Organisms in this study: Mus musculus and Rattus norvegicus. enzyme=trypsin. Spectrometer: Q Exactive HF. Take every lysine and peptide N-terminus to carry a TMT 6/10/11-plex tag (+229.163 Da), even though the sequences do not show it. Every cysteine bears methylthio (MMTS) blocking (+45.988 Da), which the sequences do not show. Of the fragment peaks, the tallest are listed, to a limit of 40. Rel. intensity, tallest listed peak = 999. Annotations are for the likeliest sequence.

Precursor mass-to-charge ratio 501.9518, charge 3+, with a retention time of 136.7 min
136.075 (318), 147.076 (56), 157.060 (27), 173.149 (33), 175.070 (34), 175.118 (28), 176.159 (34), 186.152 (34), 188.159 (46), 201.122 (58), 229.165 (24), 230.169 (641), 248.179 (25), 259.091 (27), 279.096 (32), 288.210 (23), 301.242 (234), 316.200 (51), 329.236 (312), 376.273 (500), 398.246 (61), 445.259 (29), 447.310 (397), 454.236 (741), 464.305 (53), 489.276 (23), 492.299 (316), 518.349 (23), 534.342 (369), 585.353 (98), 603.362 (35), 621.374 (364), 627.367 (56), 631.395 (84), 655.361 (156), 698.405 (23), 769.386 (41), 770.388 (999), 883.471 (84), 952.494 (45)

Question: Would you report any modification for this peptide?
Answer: No, nothing to report.

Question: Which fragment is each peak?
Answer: {"y1": 376.273, "y2": 447.310, "y3": 534.342, "y4": 621.374, "b1": 329.236, "b2": 492.299, "b3": 655.361, "b4": 770.388, "b5": 883.471, "y4-H2O": 603.362, "b6-H2O": 952.494, "a1": 301.242, "a2": 464.305, "a3": 627.367, "internal SS-CO": 147.076, "internal SS-H2O": 157.060, "internal SS": 175.070, "internal IS": 201.122, "internal YD": 279.096, "Y immonium": 136.075, "cleaved tag": 230.169}

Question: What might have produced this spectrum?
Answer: VYYDISSAK
Certainty: 99%

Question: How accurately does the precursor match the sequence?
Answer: The calculated m/z is 501.9535, so the error is -3.4 ppm.

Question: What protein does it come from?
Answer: Rho-associated protein kinase 2 (Rock2, P70336, Mus musculus), residues 1317 to 1325 (other genes whose proteins hold it: 1).

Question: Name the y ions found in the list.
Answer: y1, y2, y3 and y4.